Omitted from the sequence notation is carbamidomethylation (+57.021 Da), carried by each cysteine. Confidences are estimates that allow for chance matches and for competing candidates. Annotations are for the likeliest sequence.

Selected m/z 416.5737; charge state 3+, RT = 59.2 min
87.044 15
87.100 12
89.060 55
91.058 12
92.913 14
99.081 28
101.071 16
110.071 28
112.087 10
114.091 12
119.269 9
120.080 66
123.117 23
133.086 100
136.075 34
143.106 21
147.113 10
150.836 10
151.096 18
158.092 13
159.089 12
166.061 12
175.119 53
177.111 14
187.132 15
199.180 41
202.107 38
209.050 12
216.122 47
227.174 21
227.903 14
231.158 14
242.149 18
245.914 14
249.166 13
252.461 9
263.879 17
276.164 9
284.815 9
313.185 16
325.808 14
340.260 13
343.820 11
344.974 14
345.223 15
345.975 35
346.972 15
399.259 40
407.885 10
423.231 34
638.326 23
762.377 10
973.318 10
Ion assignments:
- F immonium, 120.080
- y1, 175.119
- a2, 199.180
- y3, 423.231
- y5, 638.326
- b2, 227.174
- internal-LQA, 313.185
- Q immonium, 101.071
- y1-17, 158.092
- b3, 340.260
- y7-18, 762.377
- R-17 immonium, 112.087
- y2, 276.164
Proposed peptide: LILQAASQFTR
ID confidence: very strong, 99%
Formula: C56H94N16O16
Intensity explained: 28%
Bonds covered: 6 of 10
Species: Nitrospira moscoviensis
Neutral mass: 1246.699 Da

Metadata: The origin of the sample is Nitrospira moscoviensis. The sample: run type: fraction series; strain: M-1; genome: NZ_CP011801.1; material: cells; medium: NOB mineral salts medium with nitrite; setting: membrane bioreactor, steady state; extract: soluble protein fraction, high pH reversed-phase fractionated; fraction: high pH fraction 8. The proteins were cleaved with trypsin. The instrument was Q Exactive.